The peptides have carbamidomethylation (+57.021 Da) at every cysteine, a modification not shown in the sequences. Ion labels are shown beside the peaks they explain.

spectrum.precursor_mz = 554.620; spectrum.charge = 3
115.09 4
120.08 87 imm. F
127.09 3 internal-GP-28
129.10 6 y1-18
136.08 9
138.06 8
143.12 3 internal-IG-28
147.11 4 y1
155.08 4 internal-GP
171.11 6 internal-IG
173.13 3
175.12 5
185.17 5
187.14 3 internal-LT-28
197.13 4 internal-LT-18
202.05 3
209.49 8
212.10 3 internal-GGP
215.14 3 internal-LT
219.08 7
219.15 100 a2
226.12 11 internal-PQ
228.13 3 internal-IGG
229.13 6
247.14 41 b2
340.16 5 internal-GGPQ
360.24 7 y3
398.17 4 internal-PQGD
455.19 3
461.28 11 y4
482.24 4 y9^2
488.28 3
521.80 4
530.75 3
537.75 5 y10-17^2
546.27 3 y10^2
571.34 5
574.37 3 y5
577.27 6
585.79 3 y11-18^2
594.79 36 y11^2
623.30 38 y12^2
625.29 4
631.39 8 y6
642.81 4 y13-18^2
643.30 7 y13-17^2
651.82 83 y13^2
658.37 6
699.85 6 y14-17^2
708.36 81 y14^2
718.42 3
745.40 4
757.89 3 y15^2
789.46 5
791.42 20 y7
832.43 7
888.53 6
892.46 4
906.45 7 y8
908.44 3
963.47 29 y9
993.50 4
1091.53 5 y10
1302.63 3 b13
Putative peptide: FVIGGPQGDCGLTGRK 99%
Elemental formula: C71H116N22O22S; Calculated monoisotopic mass: 1660.8355 Da; Bond coverage: 14 of 15; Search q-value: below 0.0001; Measured neutral mass: 1660.838 Da; Order not shown by the fragments: G14-R15

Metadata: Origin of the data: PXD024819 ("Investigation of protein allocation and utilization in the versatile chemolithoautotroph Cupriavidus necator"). Organism: Cupriavidus necator H16. Conditions of this sample: strain: H16 (DSM 428); genome: GCA_000009285.2; material: whole cells; setting: chemostat steady state; medium: minimal medium, ammonium limitation (fructose carbon source); dilution rate: 0.20 per hour. Enzyme: trypsin. Run on Q Exactive HF, fragmented with HCD.